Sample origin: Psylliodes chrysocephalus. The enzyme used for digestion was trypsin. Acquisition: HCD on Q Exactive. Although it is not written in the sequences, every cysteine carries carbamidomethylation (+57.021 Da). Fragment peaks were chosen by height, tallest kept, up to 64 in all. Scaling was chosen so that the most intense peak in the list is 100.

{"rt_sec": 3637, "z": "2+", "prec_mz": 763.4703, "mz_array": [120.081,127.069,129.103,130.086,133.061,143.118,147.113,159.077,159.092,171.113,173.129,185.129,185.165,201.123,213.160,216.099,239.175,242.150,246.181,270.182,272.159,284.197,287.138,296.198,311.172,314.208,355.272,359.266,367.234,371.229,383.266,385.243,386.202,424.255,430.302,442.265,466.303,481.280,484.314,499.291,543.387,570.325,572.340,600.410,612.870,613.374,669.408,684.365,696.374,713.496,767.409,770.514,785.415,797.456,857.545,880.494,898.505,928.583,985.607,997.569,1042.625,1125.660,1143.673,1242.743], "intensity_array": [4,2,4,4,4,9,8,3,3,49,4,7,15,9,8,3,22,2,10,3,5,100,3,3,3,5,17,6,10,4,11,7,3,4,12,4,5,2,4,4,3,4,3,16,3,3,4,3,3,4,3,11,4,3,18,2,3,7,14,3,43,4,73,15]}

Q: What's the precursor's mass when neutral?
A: 1524.926 Da, found by subtracting 1.00728 from the m/z and multiplying the difference by 2.

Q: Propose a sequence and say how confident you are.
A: VALVTGGASGIGLAIVK [secure]

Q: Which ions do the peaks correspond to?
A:
ion	m/z
y1-H2O	129.103
y1-NH3	130.086
a2	143.118
y1	147.113
int TG	159.077
b2	171.113
int VT-CO	173.129
int AL	185.129
int LV-CO	185.165
int VT	201.123
int LV	213.160
int TGG	216.099
int GLA	242.150
y2	246.181
b3	284.197
int TGGA	287.138
int LVT-H2O	296.198
int LVT	314.208
a4	355.272
y3	359.266
int LVTG	371.229
b4	383.266
int ALVT	385.243
y4	430.302
b5-H2O	466.303
b5	484.314
y5	543.387
y13++	572.340
y6	600.410
y14-H2O++	612.870
y14-H2O++ isotope	613.374
y15-H2O++	669.408
y7	713.496
y8	770.514
y9	857.545
y10	928.583
y11	985.607
y12	1042.625
y13-H2O	1125.660
y13	1143.673
y14	1242.743